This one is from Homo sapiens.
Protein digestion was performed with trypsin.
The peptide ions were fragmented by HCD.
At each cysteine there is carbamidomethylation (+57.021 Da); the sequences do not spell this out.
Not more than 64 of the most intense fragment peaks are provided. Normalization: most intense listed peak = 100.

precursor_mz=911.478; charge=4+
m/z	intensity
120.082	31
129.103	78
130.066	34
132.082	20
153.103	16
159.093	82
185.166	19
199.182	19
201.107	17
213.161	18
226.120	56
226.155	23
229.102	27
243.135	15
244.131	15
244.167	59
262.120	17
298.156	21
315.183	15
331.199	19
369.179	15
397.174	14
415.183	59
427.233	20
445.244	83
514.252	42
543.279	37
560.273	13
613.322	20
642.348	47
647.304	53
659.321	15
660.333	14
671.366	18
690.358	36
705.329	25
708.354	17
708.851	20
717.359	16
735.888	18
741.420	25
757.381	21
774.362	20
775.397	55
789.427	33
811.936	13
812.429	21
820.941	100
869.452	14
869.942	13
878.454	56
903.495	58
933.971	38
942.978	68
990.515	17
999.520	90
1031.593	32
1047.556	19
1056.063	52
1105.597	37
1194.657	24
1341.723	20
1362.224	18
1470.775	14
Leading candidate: GSVFNTWKPMWVVLLEDGIEFYKKKSDNSPK 99%
Formula: C170H256N40O47S
Monoisotopic mass: 3641.8592 Da
Backbone bonds with an ion: 19 of 30
Protein: Pleckstrin (PLEK, P08567)
Residues: 15-45
Protein's organism: Homo sapiens
Precursor neutral mass: 3641.883 Da
Peak annotations:
120.082	31	Imm-F
129.103	78	y1-H2O
130.066	34	unknown
132.082	20	unknown
153.103	16	unknown
159.093	82	Imm-W
185.166	19	int VL-CO
199.182	19	unknown
201.107	17	int PM-CO
213.161	18	int VL
226.120	56	b3-H2O
226.155	23	y2-H2O
229.102	27	int PM
243.135	15	int LE
244.131	15	b3
244.167	59	y2
262.120	17	int FN
298.156	21	unknown
315.183	15	int WK
331.199	19	y3
369.179	15	unknown
397.174	14	unknown
415.183	59	int PMW
427.233	20	y4-H2O
445.244	83	y4
514.252	42	int PMWV
543.279	37	int WKPM
560.273	13	y5
613.322	20	int PMWVV
642.348	47	unknown
647.304	53	y6
659.321	15	unknown
660.333	14	unknown
671.366	18	y11++
690.358	36	unknown
705.329	25	unknown
708.354	17	b12-H2O++
708.851	20	b12-NH3++
717.359	16	b12++
735.888	18	y12++
741.420	25	unknown
757.381	21	unknown
774.362	20	b7-H2O
775.397	55	y7
789.427	33	unknown
811.936	13	y14-H2O++
812.429	21	y14-NH3++
820.941	100	y14++
869.452	14	y15-H2O++
869.942	13	y15-NH3++
878.454	56	y15++
903.495	58	y8
933.971	38	y16-H2O++
942.978	68	y16++
990.515	17	y17-H2O++
999.520	90	y17++
1031.593	32	y9
1047.556	19	y18-NH3++
1056.063	52	y18++
1105.597	37	y19++
1194.657	24	y10
1341.723	20	y11
1362.224	18	y23++
1470.775	14	y12